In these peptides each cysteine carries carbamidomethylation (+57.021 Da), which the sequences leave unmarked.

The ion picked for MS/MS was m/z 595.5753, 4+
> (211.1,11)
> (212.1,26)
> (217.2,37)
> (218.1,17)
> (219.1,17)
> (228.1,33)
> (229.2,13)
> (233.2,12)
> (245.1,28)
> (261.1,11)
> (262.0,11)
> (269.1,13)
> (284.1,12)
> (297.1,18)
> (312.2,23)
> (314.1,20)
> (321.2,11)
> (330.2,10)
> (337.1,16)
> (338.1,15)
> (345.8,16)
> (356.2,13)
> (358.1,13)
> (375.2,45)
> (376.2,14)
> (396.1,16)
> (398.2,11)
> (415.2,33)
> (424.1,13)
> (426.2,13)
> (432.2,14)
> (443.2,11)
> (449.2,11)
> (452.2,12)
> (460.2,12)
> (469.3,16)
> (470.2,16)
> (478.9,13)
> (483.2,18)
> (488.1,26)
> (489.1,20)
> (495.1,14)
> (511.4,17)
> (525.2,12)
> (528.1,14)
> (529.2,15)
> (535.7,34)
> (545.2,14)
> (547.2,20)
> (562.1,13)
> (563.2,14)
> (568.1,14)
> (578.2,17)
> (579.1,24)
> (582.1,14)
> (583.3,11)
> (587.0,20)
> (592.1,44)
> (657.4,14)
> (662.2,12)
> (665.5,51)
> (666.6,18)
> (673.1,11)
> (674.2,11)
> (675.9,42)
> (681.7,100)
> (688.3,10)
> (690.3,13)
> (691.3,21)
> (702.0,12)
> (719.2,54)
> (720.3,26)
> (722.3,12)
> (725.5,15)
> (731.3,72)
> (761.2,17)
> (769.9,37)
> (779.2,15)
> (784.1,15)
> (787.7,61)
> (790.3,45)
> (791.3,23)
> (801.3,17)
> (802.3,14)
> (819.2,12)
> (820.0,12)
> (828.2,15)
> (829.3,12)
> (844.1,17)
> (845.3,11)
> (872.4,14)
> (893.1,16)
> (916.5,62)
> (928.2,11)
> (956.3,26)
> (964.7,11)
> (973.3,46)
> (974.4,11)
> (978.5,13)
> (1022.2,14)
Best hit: LMLGILAGRPFYSAVAGDESIAK (prob. 0.99)
PTMs: none; Molecular formula: C108H175N27O31S; Calculated monoisotopic mass: 2378.2668 Da; Explained intensity: 15%; Bond coverage: 7 of 22; Protein match: 3-phosphoshikimate 1-carboxyvinyltransferase (aroA, P20691); Protein's organism: Bacillus subtilis; Precursor neutral mass: 2378.272 Da
Annotation: a2 (217.2), b2 (245.1), a3 (330.2), b3 (358.1), b4 (415.2), y5 (547.2), y6 (662.2), y7 (719.2), y7 iso1 (720.3), y8 (790.3), y8 iso1 (791.3)

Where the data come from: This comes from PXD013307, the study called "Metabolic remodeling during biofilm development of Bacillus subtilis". Derived from Bacillus subtilis subsp. subtilis NCIB 3610 = ATCC 6051 = DSM 10. Recorded for this sample: strain: NCIB 3610; material: pellicle biofilm cells; time: 28 h. Cleaved with trypsin. The technique used to fragment the peptides was HCD. The fragment scans are low resolution (about ±0.5 m/z).